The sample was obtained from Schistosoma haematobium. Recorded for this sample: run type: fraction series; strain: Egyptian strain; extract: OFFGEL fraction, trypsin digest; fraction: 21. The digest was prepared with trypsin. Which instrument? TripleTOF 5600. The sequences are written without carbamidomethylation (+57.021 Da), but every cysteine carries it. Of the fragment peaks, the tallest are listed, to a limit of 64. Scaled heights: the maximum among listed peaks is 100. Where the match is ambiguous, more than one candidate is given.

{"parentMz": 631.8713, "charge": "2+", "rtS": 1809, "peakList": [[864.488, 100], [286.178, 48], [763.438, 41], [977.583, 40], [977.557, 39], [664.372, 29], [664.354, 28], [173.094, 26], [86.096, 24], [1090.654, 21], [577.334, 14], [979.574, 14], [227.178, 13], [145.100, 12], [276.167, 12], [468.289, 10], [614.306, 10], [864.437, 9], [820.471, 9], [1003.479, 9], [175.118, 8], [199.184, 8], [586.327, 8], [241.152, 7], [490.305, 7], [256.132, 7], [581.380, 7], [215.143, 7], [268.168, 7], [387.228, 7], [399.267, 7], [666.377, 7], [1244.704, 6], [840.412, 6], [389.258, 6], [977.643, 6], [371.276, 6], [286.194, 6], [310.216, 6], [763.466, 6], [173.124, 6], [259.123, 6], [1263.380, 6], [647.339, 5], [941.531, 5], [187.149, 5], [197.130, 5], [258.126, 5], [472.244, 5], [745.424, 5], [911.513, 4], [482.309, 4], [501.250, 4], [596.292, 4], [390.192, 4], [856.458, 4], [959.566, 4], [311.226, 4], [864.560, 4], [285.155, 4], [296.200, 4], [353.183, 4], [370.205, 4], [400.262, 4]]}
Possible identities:
  TAIITVSSTLTR	99%
Mods: none | Formula: C54H99N15O19 | Mass error: +3.1 ppm | Intensity explained: 59% | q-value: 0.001 | Residues whose order the peaks leave open: T1-A2
Annotation:
- 86.10: imm. L/I
- 145.10: a2
- 173.09: b2
- 175.12: y1
- 199.18: internal II-CO
- 227.18: internal II
- 268.17: b3-H2O
- 276.17: y2
- 286.18: b3
- 389.26: y3
- 399.27: b4
- 482.31: b5-H2O
- 490.31: y4
- 577.33: y5
- 581.38: b6-H2O
- 647.34: y6-NH3
- 664.35: y6
- 745.42: y7-H2O
- 763.44: y7
- 864.49: y8
- 959.57: y9-H2O
- 977.56: y9
- 1090.65: y10